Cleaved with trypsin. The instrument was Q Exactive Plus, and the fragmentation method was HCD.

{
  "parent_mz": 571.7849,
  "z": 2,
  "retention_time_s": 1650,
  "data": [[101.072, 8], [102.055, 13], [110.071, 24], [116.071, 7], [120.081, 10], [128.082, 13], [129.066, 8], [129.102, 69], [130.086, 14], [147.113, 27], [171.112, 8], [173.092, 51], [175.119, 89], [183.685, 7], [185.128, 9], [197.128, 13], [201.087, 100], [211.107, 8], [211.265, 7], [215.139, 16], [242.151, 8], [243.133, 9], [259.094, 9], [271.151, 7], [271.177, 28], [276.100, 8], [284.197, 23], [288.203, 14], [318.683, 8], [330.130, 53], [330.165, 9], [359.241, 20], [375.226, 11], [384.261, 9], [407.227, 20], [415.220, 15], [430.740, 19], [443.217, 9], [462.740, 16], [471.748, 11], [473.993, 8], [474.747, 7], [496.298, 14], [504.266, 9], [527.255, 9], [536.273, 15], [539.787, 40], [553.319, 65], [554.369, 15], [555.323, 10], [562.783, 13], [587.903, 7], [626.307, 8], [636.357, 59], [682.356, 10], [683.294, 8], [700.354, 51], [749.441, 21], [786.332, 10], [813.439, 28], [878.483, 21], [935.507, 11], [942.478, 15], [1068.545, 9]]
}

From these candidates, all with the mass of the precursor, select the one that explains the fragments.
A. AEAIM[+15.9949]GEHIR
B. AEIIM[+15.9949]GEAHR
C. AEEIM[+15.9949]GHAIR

AEEIM[+15.9949]GHAIR, choice C. The b and y ion matches total 6 for A, 5 for B and 14 for C.

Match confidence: 0.99
Peak labels: 102.055 (immonium E) | 110.071 (immonium H) | 173.092 (a2) | 175.119 (y1) | 185.128 (int(AI)) | 201.087 (b2) | 215.139 (int(EI-CO)) | 243.133 (int(EI)) | 259.094 (int(EE)) | 271.177 (y2-NH3) | 288.203 (y2) | 330.130 (b3) | 359.241 (y3) | 375.226 (y7-CH4SO++) | 407.227 (y7++) | 415.220 (a4) | 443.217 (b4) | 462.740 (y8-H2O++) | 471.748 (y8++) | 496.298 (y4) | 504.266 (y9-CH4SO++) | 527.255 (y9-H2O++) | 536.273 (y9++) | 539.787 (p-CH4SO++) | 553.319 (y5) | 562.783 (p-H2O++) | 636.357 (y6-CH4SO) | 700.354 (y6) | 749.441 (y7-CH4SO) | 813.439 (y7) | 878.483 (y8-CH4SO) | 942.478 (y8)